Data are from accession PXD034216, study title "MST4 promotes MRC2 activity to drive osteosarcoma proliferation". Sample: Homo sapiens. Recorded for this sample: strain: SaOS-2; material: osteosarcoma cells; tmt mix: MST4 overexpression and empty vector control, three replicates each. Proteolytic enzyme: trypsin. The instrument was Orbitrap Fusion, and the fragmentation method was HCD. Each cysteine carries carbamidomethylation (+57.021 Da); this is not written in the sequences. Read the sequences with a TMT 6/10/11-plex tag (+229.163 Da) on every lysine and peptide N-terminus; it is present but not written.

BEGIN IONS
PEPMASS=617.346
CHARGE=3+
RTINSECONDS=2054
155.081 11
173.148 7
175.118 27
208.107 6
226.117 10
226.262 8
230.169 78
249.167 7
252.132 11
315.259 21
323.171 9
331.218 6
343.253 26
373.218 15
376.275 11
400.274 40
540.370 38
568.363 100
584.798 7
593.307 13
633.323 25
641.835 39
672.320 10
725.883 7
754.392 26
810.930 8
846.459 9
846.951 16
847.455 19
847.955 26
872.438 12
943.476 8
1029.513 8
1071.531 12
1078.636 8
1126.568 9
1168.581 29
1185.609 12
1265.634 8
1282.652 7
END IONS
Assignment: LGPAPPGAASICRPTR
Confidence: 90%
Mods: only the fixed ones; Matched intensity: 80%; Backbone bonds with an ion: 6 of 15; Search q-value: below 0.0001; From protein: Insulin receptor substrate 1 (IRS1, P35568); Neutral mass: 1849.016 Da; Residues whose order the peaks leave open: P3-A4, P6-R13, P14-T15
Marked peaks: 568.36 [b4] | 230.17 [whole tag] | 400.27 [b2] | 641.84 [y12^2+] | 540.37 [a4] | 1168.58 [y11-NH3] | 175.12 [y1] | 754.39 [y15^2+] | 343.25 [b1] | 633.32 [y12-NH3^2+] | 315.26 [a1] | 373.22 [y3] | 593.31 [y11^2+] | 1071.53 [y10-NH3] | 872.44 [y7-NH3] | 1185.61 [y11] | 155.08 [GP internal] | 252.13 [PPG internal] | 672.32 [y5-NH3] | 226.12 [GPA internal] | 323.17 [GPAP internal] | 1265.63 [y12-NH3] | 943.48 [y8-NH3] | 725.88 [y14^2+] | 584.80 [y11-NH3^2+] | 1282.65 [y12]